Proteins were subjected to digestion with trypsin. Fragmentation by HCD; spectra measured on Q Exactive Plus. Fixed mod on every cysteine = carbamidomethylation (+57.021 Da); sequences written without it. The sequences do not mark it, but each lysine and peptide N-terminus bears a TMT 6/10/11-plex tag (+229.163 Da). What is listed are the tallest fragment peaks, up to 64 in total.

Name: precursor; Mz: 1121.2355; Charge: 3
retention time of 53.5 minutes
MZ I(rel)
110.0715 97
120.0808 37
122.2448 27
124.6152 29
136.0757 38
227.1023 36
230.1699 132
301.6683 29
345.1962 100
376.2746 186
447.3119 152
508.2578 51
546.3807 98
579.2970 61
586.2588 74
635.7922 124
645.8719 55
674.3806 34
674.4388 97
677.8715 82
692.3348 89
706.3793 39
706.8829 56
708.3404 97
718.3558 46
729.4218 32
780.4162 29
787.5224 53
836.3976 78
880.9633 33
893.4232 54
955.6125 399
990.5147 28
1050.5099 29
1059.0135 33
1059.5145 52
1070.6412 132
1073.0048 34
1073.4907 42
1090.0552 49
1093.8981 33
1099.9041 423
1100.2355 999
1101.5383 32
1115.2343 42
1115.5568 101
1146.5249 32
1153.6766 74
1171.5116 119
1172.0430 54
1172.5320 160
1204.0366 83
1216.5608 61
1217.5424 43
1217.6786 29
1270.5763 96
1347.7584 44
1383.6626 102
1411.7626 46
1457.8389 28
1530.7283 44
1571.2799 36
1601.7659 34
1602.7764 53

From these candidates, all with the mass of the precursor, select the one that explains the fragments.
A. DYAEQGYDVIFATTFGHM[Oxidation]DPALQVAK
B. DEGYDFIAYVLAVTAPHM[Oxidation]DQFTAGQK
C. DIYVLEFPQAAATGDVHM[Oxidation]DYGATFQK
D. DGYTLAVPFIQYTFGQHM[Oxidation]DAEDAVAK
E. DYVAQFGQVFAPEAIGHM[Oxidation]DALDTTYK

A fits best. b and y ions with a match: 26 for A, 2 for B, 2 for C, 4 for D and 3 for E.

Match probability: 99%
Interpreted peaks: {"110.0715": "H immonium", "120.0808": "F immonium", "136.0757": "Y immonium", "230.1699": "cleaved tag", "345.1962": "b1", "376.2746": "y1", "447.3119": "y2", "508.2578": "b2", "546.3807": "y3", "579.2970": "b3", "645.8719": "y10-64^2", "674.3806": "y11-64^2", "674.4388": "y4", "677.8715": "y10^2", "706.3793": "y11^2", "706.8829": "y11^2 13C", "708.3404": "b4", "787.5224": "y5", "836.3976": "b5", "880.9633": "y14^2", "893.4232": "b6", "955.6125": "y7", "1070.6412": "y8", "1073.0048": "b17^2", "1099.9041": "precursor-64^3", "1100.2355": "precursor-64^3 13C", "1115.2343": "precursor-18^3", "1115.5568": "precursor-17^3", "1146.5249": "b18^2", "1153.6766": "y9-64", "1171.5116": "b8", "1204.0366": "b19^2", "1217.6786": "y9", "1270.5763": "b9", "1347.7584": "y11-64", "1383.6626": "b10", "1411.7626": "y11", "1530.7283": "b11", "1601.7659": "b12", "1602.7764": "b12 13C"}